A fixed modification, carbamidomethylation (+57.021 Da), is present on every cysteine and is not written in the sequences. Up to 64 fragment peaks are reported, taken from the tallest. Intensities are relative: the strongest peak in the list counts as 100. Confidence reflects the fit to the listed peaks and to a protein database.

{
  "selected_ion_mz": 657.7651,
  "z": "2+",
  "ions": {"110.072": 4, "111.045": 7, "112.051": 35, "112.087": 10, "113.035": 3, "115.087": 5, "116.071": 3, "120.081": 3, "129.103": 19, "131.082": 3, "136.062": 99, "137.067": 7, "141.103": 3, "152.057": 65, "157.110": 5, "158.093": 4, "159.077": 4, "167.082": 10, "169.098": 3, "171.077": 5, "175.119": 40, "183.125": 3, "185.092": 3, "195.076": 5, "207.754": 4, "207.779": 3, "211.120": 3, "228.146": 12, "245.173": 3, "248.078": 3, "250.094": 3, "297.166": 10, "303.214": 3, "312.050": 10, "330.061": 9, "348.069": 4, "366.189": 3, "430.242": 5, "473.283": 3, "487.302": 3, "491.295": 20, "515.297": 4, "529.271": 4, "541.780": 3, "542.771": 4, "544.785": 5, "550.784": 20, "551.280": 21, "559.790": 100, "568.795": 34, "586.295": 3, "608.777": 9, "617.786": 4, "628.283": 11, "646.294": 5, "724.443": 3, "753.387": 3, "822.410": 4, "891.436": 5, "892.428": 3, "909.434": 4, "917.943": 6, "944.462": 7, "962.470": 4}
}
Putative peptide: RAS(ph)S(ph)FDTSKR, favoured, 70% / RAS(ph)SFDT(ph)SKR, outside chance, 20%
The site of the modification is ambiguous.
Protein match: Serine/threonine protein kinase (ptk-2, Q7SDZ6); Precursor neutral mass: 1313.516 Da
Annotated peaks (best match): y1 at 175.119 | y2 at 303.214 | y4 at 491.295 | y6 at 753.387 | b2 at 228.146 | y1-H2O at 157.110 | y1-NH3 at 158.093 | y4-H2O at 473.283 | y7-H3PO4 at 822.410 | b2-NH3 at 211.120 | b3-H3PO4 at 297.166 | parent-H3PO4²⁺ at 608.777 | immonium R-NH3 at 112.087 | immonium F at 120.081

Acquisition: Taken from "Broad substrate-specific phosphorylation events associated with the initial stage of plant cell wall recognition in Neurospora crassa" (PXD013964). Biological source: Neurospora crassa. Experimental condition: strain: FGSC 2489; genotype: wild type; medium: Vogel's salts, pre-grown on 2% sucrose; treatment: D-xylose; dose: 2 mM; time: 2 minute; extract: IMAC phosphopeptide enrichment. Proteins were cut into peptides with trypsin. Mass spectrometer used: Q Exactive.